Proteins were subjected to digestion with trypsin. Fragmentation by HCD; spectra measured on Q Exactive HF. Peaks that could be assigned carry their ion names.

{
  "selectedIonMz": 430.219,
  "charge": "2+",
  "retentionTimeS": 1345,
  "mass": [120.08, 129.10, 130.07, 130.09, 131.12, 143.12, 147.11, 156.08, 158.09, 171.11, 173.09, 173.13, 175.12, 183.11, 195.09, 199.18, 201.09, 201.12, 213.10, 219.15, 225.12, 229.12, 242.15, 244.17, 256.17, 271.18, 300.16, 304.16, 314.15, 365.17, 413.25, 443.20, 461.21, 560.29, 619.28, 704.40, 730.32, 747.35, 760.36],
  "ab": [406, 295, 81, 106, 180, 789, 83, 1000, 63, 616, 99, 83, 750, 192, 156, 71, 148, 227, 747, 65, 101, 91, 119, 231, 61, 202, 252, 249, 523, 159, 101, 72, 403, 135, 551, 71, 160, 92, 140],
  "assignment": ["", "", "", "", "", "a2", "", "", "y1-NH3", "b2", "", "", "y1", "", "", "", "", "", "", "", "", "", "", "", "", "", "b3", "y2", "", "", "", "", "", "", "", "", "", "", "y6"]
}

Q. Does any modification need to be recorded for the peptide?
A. Negative.

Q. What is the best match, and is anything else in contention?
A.
* VAEQQER, strong

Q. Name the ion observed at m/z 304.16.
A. The signal at m/z 304.16 corresponds to y2, namely the last 2 residues (ER), charge 1+.